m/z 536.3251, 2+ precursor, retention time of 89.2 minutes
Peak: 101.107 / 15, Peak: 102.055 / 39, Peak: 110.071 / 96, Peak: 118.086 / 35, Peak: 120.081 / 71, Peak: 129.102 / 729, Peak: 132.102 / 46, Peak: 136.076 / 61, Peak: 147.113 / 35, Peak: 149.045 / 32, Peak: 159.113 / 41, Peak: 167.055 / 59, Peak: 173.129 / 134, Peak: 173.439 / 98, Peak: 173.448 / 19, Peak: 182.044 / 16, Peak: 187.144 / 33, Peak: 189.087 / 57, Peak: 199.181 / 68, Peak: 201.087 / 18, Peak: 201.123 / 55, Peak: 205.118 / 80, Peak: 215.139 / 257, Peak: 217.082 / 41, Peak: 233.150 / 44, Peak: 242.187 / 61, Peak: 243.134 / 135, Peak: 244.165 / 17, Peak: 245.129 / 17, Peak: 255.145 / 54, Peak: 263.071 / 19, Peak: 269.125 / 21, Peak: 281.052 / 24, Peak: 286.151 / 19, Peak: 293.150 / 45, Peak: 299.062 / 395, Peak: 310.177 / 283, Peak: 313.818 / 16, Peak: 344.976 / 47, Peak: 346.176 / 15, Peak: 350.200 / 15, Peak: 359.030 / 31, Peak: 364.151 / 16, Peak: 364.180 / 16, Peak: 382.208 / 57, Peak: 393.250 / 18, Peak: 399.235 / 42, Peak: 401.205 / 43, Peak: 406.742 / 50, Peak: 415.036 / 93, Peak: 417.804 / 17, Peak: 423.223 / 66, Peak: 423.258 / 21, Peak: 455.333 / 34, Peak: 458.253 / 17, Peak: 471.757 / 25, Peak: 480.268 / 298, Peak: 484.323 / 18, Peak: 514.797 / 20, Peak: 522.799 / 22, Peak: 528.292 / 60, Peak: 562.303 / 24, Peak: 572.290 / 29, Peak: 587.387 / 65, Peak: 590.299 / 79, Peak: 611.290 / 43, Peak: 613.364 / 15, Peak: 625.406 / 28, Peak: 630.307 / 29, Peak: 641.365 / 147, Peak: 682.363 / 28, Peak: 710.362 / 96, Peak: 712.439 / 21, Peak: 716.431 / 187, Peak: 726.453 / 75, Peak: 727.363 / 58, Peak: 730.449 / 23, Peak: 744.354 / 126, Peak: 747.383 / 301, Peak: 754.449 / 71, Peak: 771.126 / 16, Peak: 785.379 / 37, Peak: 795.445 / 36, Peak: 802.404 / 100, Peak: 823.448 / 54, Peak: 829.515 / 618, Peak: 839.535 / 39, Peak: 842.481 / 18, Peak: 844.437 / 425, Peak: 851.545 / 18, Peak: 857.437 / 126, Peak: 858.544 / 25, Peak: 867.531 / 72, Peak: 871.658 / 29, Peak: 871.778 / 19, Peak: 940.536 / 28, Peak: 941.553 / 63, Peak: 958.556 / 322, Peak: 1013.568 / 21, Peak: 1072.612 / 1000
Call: IEIERILSV, 0.99
Modified residues: none
Formula: C48H86N12O15
Theoretical neutral mass: 1070.6336 Da
Mass error: +1.9 ppm
Matched intensity: 25%
Cleavages seen: 8 of 8
Interpreted peaks:
immonium E: 102.06
y(1): 118.09
y(2): 205.12
a(2): 215.14
b(2): 243.13
internal IER: 399.24
y(5): 587.39
a(5): 613.36
b(5): 641.37
y(6): 716.43
a(6): 726.45
b(6): 754.45
y(7): 829.52
a(7): 839.54
b(7): 867.53
y(8): 958.56

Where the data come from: The sample was prepared from Homo sapiens. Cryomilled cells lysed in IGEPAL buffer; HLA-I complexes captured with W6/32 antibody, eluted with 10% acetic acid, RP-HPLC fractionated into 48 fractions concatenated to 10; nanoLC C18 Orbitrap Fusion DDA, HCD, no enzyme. Measurement was carried out with no protease digestion. MS instrument: Orbitrap Fusion.